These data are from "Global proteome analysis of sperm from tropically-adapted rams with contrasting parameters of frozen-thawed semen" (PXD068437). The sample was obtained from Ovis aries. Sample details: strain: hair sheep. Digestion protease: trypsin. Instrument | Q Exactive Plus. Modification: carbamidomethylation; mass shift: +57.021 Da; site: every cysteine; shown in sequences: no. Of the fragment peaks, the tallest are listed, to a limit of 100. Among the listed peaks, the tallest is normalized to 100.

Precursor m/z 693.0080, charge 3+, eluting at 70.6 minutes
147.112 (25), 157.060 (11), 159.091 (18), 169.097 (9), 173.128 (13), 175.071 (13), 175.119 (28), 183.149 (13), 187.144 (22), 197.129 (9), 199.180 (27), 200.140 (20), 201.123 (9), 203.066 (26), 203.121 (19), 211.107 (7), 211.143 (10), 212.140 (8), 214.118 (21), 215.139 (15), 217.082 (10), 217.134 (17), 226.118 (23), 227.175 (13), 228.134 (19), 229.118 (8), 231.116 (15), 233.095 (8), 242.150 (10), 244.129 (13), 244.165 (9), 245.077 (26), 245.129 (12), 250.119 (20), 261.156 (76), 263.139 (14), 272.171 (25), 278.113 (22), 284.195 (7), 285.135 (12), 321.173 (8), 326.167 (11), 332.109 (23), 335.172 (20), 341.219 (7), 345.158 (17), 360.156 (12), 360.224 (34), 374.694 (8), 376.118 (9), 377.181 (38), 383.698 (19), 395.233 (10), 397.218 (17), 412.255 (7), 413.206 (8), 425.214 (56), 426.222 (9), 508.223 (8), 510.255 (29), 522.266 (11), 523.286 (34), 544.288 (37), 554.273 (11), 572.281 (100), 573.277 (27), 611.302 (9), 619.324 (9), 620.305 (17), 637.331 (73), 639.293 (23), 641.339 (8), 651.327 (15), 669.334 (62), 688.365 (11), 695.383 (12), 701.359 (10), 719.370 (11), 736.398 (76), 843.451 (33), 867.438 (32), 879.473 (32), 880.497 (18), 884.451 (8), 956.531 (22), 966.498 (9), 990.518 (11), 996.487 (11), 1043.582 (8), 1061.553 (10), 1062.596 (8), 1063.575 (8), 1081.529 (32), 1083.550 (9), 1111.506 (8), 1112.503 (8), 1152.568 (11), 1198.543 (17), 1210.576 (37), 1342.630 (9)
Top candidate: SSLHFPPLSDEMVNYVNK, probability 99%
Mods: none
Molecular formula: C93H141N23O29S
Calculated mass: 2075.9986 Da
Precursor mass error: +1.7 ppm
Bond coverage: 15 of 17
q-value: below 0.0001
Protein: Cathepsin B (CTSB, P83205)
Position in protein: 19-36
Protein's organism: Ovis aries
Order taken from the database: L3-H4
What each peak is: 572.28 -> b5+, 261.16 -> y2+, 736.40 -> y6+, 637.33 -> y5+, 669.33 -> b6+, 425.21 -> b4+, 377.18 -> internal VNY, 1210.58 -> b11+, 544.29 -> a5+, 360.22 -> y3+, 523.29 -> y4+, 867.44 -> y7+, 1081.53 -> b10+, 879.47 -> b8+, 510.26 -> internal PPLSD, 203.07 -> internal SD, 245.08 -> internal DE, 147.11 -> y1+, 332.11 -> internal SDE, 639.29 -> internal PPLSDE, 278.11 -> internal NY, 214.12 -> internal VN, 335.17 -> b6++, 250.12 -> internal NY-CO, 203.12 -> internal MV-CO, 383.70 -> b7++, 217.13 -> internal FP-CO, 1198.54 -> y10+, 397.22 -> a4+, 620.31 -> y5-NH3+, 345.16 -> internal MVN, 231.12 -> internal MV, 651.33 -> b6-H2O+, 263.14 -> internal YV, 173.13 -> internal SL-CO, 244.13 -> y2-NH3+, 183.15 -> internal PL-CO, 175.07 -> b2+, 285.14 -> internal HF, 360.16 -> internal EMV, 245.13 -> internal FP, 554.27 -> b5-H2O+, 326.17 -> b6-H2O++, 719.37 -> y6-NH3+, 157.06 -> b2-H2O+, 996.49 -> y8+, 217.08 -> internal DE-CO, 211.14 -> internal PL, 376.12 -> internal DEM, 966.50 -> b9+, 201.12 -> internal SL, 508.22 -> internal MVNY, 641.34 -> a6+, 374.69 -> b7-H2O++, 1112.50 -> y9+ 13C, 1111.51 -> y9+, 413.21 -> internal PLSD